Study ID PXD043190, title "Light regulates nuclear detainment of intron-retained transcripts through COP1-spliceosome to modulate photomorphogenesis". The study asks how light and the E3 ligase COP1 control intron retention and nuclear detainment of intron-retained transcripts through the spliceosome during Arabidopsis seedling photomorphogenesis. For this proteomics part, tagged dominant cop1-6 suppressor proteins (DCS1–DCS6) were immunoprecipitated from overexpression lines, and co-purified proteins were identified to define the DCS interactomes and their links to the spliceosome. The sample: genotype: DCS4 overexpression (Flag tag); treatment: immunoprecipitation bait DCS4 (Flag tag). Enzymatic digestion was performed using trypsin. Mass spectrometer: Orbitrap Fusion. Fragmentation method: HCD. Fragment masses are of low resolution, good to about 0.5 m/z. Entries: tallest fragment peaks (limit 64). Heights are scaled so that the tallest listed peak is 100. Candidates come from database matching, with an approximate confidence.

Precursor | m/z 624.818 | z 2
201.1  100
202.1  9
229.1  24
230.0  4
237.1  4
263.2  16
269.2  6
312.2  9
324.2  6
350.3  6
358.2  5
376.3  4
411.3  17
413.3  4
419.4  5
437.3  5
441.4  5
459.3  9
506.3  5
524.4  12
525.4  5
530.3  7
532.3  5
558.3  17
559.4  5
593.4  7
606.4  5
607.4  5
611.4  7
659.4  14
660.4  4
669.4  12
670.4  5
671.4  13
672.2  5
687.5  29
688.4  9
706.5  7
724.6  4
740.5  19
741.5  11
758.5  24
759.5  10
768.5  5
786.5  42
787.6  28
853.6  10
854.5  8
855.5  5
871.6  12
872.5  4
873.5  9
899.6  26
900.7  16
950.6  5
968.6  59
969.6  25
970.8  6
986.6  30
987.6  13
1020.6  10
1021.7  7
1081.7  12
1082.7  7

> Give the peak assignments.
263.2: y2, 350.3: y3, 786.5: y7, 873.5: y8, 437.3: y8^2, 1020.6: y9, 229.1: b2, 376.3: b3, 687.5: b6, 899.6: b8, 986.6: b9, 358.2: b3-18, 532.3: b5-18, 669.4: b6-18, 968.6: b9-18, 1081.7: b10-18, 201.1: a2, 659.4: a6, 758.5: a7, 871.6: a8, 688.4: b6 isotope, 900.7: b8 isotope, 969.6: b9-18 isotope, 987.6: b9 isotope, 1021.7: y9 isotope

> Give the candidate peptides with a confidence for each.
DLFSSHVLSLM
Certainty: very strong